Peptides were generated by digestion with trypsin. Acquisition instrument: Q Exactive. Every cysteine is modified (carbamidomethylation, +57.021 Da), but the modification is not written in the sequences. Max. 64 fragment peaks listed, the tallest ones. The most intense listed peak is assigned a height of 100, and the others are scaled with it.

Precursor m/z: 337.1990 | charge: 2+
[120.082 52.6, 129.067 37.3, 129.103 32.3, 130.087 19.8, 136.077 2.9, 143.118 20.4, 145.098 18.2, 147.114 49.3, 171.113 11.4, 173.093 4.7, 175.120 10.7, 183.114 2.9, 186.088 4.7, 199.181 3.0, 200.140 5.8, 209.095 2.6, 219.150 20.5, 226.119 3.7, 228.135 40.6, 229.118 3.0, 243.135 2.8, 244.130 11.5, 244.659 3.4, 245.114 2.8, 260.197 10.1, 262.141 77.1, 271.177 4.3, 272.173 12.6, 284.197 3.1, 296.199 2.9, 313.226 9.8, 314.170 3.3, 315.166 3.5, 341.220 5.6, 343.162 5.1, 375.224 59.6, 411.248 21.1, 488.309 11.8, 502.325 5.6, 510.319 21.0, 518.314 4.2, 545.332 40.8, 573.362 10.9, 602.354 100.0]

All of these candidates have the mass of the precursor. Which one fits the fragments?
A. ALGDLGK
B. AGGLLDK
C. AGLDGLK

B
The b and y ions that match come to 2 for A, 9 for B and 5 for C.

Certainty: 0.99
Ions assigned:
b2+	129.067
y1-H2O+	129.103
y1-NH3+	130.087
int(GL-CO)	143.118
y1+	147.114
int(GL)	171.113
b3+	186.088
int(GGL)	228.135
int(LD)	229.118
y2-H2O+	244.130
y4++	244.659
y2-NH3+	245.114
y2+	262.141
int(GLL)	284.197
int(GGLL)	341.220
y3+	375.224
y4+	488.309
y5+	545.332
y6+	602.354